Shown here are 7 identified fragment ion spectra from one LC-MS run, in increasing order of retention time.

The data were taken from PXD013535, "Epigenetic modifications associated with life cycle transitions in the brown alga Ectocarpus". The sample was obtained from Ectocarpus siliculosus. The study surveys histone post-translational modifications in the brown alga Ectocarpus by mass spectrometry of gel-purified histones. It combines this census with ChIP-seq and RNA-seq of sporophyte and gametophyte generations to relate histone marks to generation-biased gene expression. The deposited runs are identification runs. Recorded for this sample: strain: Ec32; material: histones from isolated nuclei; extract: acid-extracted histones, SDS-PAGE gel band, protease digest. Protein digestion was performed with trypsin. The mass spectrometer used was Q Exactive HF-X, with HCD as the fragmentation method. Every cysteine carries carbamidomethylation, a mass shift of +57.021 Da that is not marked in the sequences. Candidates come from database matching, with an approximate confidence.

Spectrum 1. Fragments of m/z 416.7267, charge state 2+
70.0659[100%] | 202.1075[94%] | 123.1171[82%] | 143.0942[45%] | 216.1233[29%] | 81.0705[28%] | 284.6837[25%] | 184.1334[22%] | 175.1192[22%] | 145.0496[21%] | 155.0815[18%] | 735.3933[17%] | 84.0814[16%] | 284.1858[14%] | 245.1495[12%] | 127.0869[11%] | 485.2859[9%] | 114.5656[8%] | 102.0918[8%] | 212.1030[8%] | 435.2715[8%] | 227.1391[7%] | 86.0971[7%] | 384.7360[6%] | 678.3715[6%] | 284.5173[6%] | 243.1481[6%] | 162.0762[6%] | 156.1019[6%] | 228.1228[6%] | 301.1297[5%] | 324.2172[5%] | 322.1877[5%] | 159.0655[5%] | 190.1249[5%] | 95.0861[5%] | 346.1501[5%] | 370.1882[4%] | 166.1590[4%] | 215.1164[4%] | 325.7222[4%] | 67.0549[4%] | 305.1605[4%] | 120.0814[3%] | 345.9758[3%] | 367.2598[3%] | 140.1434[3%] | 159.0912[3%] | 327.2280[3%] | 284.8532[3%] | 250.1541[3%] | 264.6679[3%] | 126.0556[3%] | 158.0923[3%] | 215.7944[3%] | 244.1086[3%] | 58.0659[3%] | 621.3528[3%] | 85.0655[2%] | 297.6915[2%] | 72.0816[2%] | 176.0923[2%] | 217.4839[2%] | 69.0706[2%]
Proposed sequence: GPGWLFR (very strong)
Monoisotopic mass: 831.4392 Da
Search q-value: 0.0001
Organism: Ectocarpus siliculosus
Measured neutral mass: 831.439 Da
Annotated peaks: 70.0659 -> immonium P, 175.1192 -> y1, 155.0815 -> b2, 127.0869 -> a2, 212.1030 -> b3, 435.2715 -> y3, 86.0971 -> immonium L/I, 678.3715 -> y5, 322.1877 -> y2, 305.1605 -> y2-NH3, 120.0814 -> immonium F, 159.0912 -> immonium W, 158.0923 -> y1-NH3, 621.3528 -> y4

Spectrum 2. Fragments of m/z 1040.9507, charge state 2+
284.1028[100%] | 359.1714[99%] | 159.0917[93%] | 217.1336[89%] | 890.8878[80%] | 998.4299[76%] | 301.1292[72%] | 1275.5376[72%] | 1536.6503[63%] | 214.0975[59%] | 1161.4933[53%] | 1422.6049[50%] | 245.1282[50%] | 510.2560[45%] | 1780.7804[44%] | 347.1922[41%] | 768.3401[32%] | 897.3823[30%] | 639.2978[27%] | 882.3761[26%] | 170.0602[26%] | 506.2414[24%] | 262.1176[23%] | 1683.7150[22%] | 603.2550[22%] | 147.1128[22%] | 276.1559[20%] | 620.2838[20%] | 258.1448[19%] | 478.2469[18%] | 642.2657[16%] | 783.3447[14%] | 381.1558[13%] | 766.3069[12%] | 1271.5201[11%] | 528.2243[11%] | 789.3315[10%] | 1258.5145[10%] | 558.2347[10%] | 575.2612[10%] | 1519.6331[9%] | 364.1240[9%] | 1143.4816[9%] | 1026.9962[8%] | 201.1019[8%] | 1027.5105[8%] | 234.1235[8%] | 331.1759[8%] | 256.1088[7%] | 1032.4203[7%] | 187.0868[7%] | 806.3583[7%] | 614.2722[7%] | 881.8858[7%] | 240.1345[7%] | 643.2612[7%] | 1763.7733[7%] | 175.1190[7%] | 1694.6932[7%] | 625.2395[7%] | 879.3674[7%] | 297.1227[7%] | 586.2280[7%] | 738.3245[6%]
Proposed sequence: WNPFNFNYTEEEYAEK (very strong)
Monoisotopic mass: 2079.8850 Da
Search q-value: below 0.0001
Organism: Ectocarpus siliculosus
Measured neutral mass: 2079.887 Da
Annotated peaks: 284.1028 -> b2-NH3, 359.1714 -> int(NPF), 159.0917 -> immonium W, 217.1336 -> int(PF-CO), 890.8878 -> y14^2, 998.4299 -> y8, 301.1292 -> b2, 1275.5376 -> y10, 1536.6503 -> y12, 1161.4933 -> y9, 1422.6049 -> y11, 245.1282 -> int(PF), 510.2560 -> y4, 1780.7804 -> y14, 347.1922 -> y3, 768.3401 -> y6, 897.3823 -> y7, 639.2978 -> y5, 882.3761 -> y14-NH3^2, 506.2414 -> int(PFNF), 262.1176 -> int(FN), 1683.7150 -> y13, 147.1128 -> y1, 276.1559 -> y2, 620.2838 -> int(PFNFN), 258.1448 -> y2-H2O, 642.2657 -> b5-NH3, 783.3447 -> int(PFNFNY), 381.1558 -> b3-NH3, 528.2243 -> b4-NH3, 789.3315 -> b6-NH3, 1258.5145 -> y10-NH3, 1519.6331 -> y12-NH3, 1143.4816 -> y9-H2O, 234.1235 -> int(FN-CO), 806.3583 -> b6, 881.8858 -> y14-H2O^2, 879.3674 -> y7-H2O

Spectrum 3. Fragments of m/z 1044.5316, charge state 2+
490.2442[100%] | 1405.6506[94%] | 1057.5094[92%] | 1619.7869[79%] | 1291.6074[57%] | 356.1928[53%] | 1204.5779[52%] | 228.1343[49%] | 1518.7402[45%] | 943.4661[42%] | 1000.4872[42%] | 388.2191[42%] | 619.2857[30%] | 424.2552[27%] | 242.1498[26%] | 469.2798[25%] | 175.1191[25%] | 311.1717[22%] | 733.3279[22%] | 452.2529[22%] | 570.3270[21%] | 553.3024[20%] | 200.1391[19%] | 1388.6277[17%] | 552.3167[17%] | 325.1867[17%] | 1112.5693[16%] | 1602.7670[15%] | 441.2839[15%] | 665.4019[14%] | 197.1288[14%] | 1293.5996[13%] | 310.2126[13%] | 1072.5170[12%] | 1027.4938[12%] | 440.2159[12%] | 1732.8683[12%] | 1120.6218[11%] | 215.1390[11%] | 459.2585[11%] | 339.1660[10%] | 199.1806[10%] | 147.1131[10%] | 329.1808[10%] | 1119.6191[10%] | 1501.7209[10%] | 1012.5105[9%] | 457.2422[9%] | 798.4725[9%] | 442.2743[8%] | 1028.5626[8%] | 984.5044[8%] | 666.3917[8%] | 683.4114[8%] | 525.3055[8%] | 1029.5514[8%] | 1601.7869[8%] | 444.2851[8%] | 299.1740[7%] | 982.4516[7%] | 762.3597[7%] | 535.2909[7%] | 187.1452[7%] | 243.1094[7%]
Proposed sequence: GAINITLNSFGGPLNEPSMR (very strong)
Monoisotopic mass: 2087.0470 Da
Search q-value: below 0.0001
Organism: Ectocarpus siliculosus
Measured neutral mass: 2087.049 Da
Annotated peaks: 490.2442 -> y4, 1405.6506 -> y13, 1057.5094 -> y10, 1619.7869 -> y15, 1291.6074 -> y12, 356.1928 -> b4, 1204.5779 -> y11, 228.1343 -> int(IN), 1518.7402 -> y14, 943.4661 -> y8, 1000.4872 -> y9, 619.2857 -> y5, 242.1498 -> b3, 469.2798 -> b5, 175.1191 -> y1, 311.1717 -> int(NIT-H2O), 733.3279 -> y6, 452.2529 -> b5-NH3, 570.3270 -> b6, 553.3024 -> b6-NH3, 200.1391 -> int(IN-CO), 1388.6277 -> y13-NH3, 552.3167 -> b6-H2O, 325.1867 -> int(PLN), 1602.7670 -> y15-NH3, 441.2839 -> a5, 665.4019 -> b7-H2O, 197.1288 -> int(IT-H2O), 1732.8683 -> y16, 215.1390 -> int(IT), 339.1660 -> b4-NH3, 329.1808 -> int(NIT), 1501.7209 -> y14-NH3, 683.4114 -> b7, 1601.7869 -> y15-H2O, 299.1740 -> int(AIN), 187.1452 -> int(IT-CO)

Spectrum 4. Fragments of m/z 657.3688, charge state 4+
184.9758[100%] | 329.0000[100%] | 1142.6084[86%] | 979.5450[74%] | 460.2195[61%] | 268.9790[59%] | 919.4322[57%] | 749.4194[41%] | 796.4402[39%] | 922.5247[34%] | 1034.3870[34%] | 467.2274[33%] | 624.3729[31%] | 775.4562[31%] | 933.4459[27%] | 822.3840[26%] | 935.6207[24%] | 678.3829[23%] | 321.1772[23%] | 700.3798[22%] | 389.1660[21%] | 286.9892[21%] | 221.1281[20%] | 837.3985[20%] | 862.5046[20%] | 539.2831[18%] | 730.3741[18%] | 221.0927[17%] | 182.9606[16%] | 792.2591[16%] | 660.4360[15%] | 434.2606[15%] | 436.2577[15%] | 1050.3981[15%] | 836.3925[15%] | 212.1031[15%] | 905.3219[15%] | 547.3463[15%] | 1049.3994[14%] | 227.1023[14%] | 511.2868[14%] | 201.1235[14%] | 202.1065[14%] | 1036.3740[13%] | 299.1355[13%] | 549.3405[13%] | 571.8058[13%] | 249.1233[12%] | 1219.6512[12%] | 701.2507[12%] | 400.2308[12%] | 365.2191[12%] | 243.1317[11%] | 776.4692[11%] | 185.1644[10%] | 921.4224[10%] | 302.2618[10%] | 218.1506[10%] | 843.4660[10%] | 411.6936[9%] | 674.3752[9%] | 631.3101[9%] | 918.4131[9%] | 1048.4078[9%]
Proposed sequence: IKDPGIPNSLPFKEEVLAEIAFAK (very strong)
Monoisotopic mass: 2625.4418 Da
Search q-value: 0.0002
Organism: Ectocarpus siliculosus
Measured neutral mass: 2625.446 Da
Annotated peaks: 749.4194 -> y7, 796.4402 -> y14^2, 624.3729 -> b6, 678.3829 -> y6, 862.5046 -> y8, 436.2577 -> y4, 511.2868 -> b5, 201.1235 -> y2-NH3, 549.3405 -> y5, 1219.6512 -> y11, 365.2191 -> y3, 218.1506 -> y2, 674.3752 -> y12^2
Apparently also in the isolation window: AVYGFDLLLSSK (2+), giving 321.1772 -> y3, 434.2606 -> y4, 547.3463 -> y5, 775.4562 -> y7, 922.5247 -> y8, 979.5450 -> y9, 1142.6084 -> y10

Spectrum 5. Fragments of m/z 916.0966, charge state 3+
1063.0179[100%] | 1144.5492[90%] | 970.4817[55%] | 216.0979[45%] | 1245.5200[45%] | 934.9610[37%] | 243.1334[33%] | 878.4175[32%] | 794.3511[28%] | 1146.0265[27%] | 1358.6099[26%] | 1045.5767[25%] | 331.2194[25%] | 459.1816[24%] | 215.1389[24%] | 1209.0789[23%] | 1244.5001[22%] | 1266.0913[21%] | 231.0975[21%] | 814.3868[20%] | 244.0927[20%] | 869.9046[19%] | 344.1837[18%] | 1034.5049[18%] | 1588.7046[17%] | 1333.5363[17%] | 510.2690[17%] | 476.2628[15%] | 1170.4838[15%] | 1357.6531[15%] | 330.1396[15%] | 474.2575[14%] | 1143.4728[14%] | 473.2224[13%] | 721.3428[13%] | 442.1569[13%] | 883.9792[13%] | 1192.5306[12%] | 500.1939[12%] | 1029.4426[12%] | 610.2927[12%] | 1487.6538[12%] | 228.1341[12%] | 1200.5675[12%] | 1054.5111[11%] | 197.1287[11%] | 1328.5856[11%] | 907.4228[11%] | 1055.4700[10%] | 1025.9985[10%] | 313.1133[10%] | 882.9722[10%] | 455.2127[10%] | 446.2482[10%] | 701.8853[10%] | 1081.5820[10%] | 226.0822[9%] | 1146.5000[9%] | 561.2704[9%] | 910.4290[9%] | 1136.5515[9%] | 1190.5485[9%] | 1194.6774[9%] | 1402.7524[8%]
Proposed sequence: TNNEYGQAIQSVGGVLEYFDDDRR (very strong)
Monoisotopic mass: 2745.2631 Da
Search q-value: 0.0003
Organism: Ectocarpus siliculosus
Measured neutral mass: 2745.268 Da
Annotated peaks: 1063.0179 -> y19^2, 1144.5492 -> y20^2, 970.4817 -> y17^2, 216.0979 -> b2, 934.9610 -> y16^2, 243.1334 -> int(LE), 878.4175 -> y15^2, 331.2194 -> y2, 459.1816 -> b4, 215.1389 -> int(LE-CO), 1209.0789 -> y21^2, 1266.0913 -> y22^2, 814.3868 -> y14^2, 244.0927 -> int(NE), 869.9046 -> y15-NH3^2, 1034.5049 -> y18^2, 330.1396 -> b3, 721.3428 -> y12^2, 442.1569 -> b4-NH3, 1200.5675 -> y21-NH3^2, 1054.5111 -> y19-NH3^2, 1025.9985 -> y18-NH3^2, 313.1133 -> b3-NH3, 446.2482 -> y3, 226.0822 -> int(NE-H2O), 561.2704 -> y4, 910.4290 -> precursor-NH3^3

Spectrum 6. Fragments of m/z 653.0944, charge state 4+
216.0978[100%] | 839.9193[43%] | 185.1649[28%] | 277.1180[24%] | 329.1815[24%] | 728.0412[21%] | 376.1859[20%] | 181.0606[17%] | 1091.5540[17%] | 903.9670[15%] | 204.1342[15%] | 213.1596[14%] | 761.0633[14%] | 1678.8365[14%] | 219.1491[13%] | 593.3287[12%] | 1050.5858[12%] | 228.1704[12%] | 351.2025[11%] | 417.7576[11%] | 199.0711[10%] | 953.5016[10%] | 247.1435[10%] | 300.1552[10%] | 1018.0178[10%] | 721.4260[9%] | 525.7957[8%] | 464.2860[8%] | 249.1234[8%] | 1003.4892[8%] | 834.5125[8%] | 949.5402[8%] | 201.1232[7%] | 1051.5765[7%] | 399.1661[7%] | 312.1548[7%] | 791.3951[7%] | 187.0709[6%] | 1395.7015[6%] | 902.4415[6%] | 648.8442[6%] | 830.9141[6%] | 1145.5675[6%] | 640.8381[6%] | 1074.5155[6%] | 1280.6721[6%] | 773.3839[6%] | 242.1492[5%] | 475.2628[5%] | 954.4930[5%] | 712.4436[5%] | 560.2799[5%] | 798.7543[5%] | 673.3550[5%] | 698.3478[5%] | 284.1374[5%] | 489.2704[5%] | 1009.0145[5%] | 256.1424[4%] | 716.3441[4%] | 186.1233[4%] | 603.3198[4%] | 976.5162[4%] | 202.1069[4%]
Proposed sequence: SQIVFEVKPWDTETDLKELFGK (very strong)
Monoisotopic mass: 2608.3425 Da
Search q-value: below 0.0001
Organism: Ectocarpus siliculosus
Measured neutral mass: 2608.348 Da
Annotated peaks: 216.0978 -> b2, 839.9193 -> y14^2, 185.1649 -> int(IV-CO), 277.1180 -> int(FE), 329.1815 -> b3, 728.0412 -> y18^3, 376.1859 -> int(VFE), 1091.5540 -> y18^2, 903.9670 -> y15^2, 204.1342 -> y2, 213.1596 -> int(IV), 761.0633 -> y19^3, 1678.8365 -> y14, 219.1491 -> int(VF-CO), 593.3287 -> y5, 1050.5858 -> y9, 228.1704 -> int(VK), 351.2025 -> y3, 417.7576 -> y7^2, 199.0711 -> b2-NH3, 953.5016 -> y16^2, 247.1435 -> int(VF), 1018.0178 -> y17^2, 721.4260 -> y6, 525.7957 -> y9^2, 464.2860 -> y4, 249.1234 -> int(FE-CO), 834.5125 -> y7, 949.5402 -> y8, 399.1661 -> int(PWD), 312.1548 -> b3-NH3, 791.3951 -> y13^2, 1395.7015 -> y12, 830.9141 -> b14^2, 640.8381 -> y11^2, 1280.6721 -> y11, 242.1492 -> int(QI), 560.2799 -> y14^3, 798.7543 -> y20^3, 698.3478 -> y12^2, 284.1374 -> int(PW), 489.2704 -> int(IVFE), 1009.0145 -> b17^2, 256.1424 -> int(PW-CO), 186.1233 -> y2-H2O

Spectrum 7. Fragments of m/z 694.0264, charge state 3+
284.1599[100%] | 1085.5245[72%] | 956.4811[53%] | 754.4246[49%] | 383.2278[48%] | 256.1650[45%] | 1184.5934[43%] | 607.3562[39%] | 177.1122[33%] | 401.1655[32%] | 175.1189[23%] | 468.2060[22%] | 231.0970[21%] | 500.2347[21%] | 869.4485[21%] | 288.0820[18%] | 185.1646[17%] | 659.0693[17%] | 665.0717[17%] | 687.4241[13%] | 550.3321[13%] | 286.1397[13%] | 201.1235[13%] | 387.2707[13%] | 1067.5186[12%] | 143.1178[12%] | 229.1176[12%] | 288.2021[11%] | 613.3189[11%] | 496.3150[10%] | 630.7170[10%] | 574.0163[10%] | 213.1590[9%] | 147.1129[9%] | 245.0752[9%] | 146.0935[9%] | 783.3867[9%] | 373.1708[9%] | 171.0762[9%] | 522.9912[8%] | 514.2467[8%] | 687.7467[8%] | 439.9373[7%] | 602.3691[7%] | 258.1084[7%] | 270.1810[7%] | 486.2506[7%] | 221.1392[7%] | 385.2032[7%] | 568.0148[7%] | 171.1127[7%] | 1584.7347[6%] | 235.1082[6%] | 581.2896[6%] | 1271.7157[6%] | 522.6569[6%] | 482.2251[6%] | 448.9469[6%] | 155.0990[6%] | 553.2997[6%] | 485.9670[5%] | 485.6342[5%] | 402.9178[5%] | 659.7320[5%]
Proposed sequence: [Acetyl]-AGLVIDDGLVESDFGYVLR (very strong)
Monoisotopic mass: 2079.0524 Da
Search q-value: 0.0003
Organism: Ectocarpus siliculosus
Measured neutral mass: 2079.057 Da
Annotated peaks: 284.1599 -> b3, 1085.5245 -> y9, 956.4811 -> y8, 754.4246 -> y6, 383.2278 -> b4, 256.1650 -> a3, 1184.5934 -> y10, 607.3562 -> y5, 401.1655 -> int(IDDG), 175.1189 -> y1, 869.4485 -> y7, 288.0820 -> int(DDG), 185.1646 -> int(LV-CO), 550.3321 -> y4, 286.1397 -> int(DGL), 201.1235 -> int(ID-CO), 387.2707 -> y3, 1067.5186 -> y9-H2O, 143.1178 -> int(GL-CO), 229.1176 -> int(ID), 288.2021 -> y2, 496.3150 -> b5, 213.1590 -> int(LV), 783.3867 -> b8, 171.0762 -> b2, 270.1810 -> int(GLV), 171.1127 -> int(GL)